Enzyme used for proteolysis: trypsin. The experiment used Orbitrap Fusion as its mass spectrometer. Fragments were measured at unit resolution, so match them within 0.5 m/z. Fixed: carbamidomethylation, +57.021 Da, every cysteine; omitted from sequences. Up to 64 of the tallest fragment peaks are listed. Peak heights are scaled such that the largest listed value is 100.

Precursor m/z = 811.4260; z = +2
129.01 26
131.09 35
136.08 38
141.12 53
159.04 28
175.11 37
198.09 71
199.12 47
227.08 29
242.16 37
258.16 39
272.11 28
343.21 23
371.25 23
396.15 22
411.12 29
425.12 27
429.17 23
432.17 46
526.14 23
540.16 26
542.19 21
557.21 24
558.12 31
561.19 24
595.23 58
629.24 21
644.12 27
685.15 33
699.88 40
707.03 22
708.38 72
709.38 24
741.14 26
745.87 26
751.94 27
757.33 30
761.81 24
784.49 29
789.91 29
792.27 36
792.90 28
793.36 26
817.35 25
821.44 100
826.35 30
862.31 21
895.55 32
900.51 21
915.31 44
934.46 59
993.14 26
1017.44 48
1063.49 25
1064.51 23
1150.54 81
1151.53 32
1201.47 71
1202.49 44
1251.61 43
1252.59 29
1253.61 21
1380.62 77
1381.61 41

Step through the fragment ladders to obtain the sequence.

The precursor at m/z 811.4260 with charge 2+ has a neutral mass of 1620.837 Da.

y ions in order from the C-terminus, measured from water plus a proton (19.018):
y1 175.11: +156.09 = R
y 432.17: +257.06 = possibly A + W, or C(+57.02) + P, or E + K/Q, or R + T (order not shown)
y 595.23: +163.06 = Y
y 708.38: +113.15 = L/I
y 821.44: +113.06 = L/I
y 934.46: +113.02 = L/I
y 1063.49: +129.03 = E
y 1150.54: +87.05 = S
y 1251.61: +101.07 = T
y 1380.62: +129.01 = E
MH+ - last y ion: 241.22 = possibly K/Q + L/I (order not shown)

For the b series, read from the N-terminus and start from a proton (1.007):
b2 242.16: +241.15 = possibly K/Q + L/I (order not shown)
b3 371.25: +129.09 = E

Result: [241.15 Da]ETSELLLY[257.06 Da]R, incomplete where a mass is shown. Leu and Ile weigh the same, so both are written L.

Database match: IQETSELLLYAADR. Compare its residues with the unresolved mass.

- IQ: calculated 241.143, observed 241.15
- AAD: calculated 257.101, observed 257.06
Peptide mass: 1620.836 Da (calculated).

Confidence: firm
Peaks accounted for:
175.11	y1
432.17	y4
595.23	y5
708.38	y6
821.44	y7
411.12	y7++
934.46	y8
1063.49	y9
1150.54	y10
1251.61	y11
1380.62	y12
242.16	b2
371.25	b3
272.11	y2-H2O
745.87	y13-H2O++
542.19	b5-NH3
343.21	a3 or y3-H2O
136.08	imm. Y
709.38	y6 M+1
1151.53	y10 M+1
1252.59	y11 M+1
1381.61	y12 M+1